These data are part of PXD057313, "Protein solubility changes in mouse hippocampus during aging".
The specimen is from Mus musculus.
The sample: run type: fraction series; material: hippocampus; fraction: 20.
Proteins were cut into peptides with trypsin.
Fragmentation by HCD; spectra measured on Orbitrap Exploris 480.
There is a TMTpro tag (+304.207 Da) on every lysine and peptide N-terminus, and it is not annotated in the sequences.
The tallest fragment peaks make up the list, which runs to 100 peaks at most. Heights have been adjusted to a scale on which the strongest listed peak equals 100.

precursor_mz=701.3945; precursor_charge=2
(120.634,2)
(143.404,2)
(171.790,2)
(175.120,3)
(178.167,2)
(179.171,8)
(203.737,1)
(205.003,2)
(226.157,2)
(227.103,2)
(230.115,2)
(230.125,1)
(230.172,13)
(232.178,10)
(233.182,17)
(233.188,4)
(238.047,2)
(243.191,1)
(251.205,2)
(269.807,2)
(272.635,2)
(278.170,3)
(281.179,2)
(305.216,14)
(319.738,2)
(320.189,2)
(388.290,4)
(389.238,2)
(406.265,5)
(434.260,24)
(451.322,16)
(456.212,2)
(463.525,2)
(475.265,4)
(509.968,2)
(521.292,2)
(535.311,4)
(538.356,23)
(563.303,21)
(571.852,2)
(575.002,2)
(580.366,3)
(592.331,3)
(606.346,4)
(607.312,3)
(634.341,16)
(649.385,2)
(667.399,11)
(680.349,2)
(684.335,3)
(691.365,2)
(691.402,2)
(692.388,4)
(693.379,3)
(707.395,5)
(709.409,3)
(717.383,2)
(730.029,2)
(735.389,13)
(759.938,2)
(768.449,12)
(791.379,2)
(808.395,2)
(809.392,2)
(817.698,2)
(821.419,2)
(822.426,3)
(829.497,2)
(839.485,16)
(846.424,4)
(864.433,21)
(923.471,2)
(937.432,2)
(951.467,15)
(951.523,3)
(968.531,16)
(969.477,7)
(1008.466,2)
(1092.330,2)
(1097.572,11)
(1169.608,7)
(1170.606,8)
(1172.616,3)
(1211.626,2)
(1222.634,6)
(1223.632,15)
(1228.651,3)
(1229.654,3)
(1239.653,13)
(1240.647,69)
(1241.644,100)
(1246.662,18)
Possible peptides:
* EEATESK: confident
Formula: C47[13C]14H102N10[15N]4O22 | Precursor mass error: +7.1 ppm | Bonds covered: 6 of 6 | Protein: U2 snRNP-associated SURP motif-containing protein (U2surp, Q6NV83) | Location: 823-829 | Neutral mass: 1400.774 Da
Labelled peaks: 305.22: whole tag | 406.27: a1 | 434.26: b1 | 451.32: y1 | 535.31: a2 | 538.36: y2 | 563.30: b2 | 606.35: a3 | 634.34: b3 | 649.39: y3-H2O | 667.40: y3 | 692.39: prec-H2O^2 | 707.40: a4 | 717.38: b4-H2O | 735.39: b4 | 768.45: y4 | 839.49: y5 | 846.42: b5-H2O | 864.43: b5 | 923.47: a6 | 951.47: b6 | 968.53: y6